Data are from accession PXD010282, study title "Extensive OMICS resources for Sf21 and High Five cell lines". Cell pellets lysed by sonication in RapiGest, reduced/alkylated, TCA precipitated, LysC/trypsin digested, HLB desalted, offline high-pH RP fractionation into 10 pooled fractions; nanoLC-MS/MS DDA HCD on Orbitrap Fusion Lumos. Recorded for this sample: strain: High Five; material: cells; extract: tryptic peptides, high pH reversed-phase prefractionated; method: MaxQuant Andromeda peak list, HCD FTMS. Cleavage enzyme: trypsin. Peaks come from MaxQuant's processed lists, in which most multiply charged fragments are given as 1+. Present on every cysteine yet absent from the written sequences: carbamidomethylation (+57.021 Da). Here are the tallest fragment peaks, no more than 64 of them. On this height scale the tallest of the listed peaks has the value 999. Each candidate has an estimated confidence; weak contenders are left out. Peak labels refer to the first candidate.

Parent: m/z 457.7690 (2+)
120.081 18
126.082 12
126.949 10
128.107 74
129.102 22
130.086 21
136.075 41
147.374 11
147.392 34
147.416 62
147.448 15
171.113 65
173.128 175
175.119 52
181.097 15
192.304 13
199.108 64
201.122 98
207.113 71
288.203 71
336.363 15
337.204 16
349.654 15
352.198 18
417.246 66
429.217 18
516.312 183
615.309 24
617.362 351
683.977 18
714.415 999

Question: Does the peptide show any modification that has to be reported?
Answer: No, none.

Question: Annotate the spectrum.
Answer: y1 +R (175.119); y2 +L (288.203); y3 +E (417.246); y4 +V (516.312); y5 +T (617.362); y6 +P (714.415); b2 +VT (201.122); a2 (173.128); int TP-CO (171.113); int TP-H2O (181.097); int TP (199.108)

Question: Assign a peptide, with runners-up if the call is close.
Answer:
* VTPTVELR, probability 0.99

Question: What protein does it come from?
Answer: SFRICE_023010 (SFRICE_023010, A0A2H1V4G9, Spodoptera frugiperda), residues 41 to 48; number of other genes with the same peptide: 2.

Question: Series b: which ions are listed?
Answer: b2.